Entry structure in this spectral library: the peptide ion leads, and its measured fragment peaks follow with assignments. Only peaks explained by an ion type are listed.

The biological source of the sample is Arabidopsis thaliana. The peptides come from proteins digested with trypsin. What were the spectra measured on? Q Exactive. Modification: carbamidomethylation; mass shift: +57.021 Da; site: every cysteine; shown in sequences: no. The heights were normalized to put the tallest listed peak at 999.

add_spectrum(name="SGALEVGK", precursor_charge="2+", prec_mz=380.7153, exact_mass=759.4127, data={129.1030: (999, "y1-H2O"), 130.0870: (211, "y1-NH3"), 145.0620: (703, "b2"), 147.1140: (366, "y1"), 186.1240: (84, "y2-H2O"), 187.1080: (64, "y2-NH3"), 204.1350: (605, "y2"), 216.0990: (251, "b3"), 303.2030: (576, "y3"), 314.1730: (175, "int ALE"), 371.1920: (164, "int GALE"), 414.2360: (262, "y4-H2O"), 432.2490: (365, "y4"), 545.3330: (306, "y5"), 616.3710: (369, "y6"), 673.3910: (278, "y7")})
Probability correct: 0.99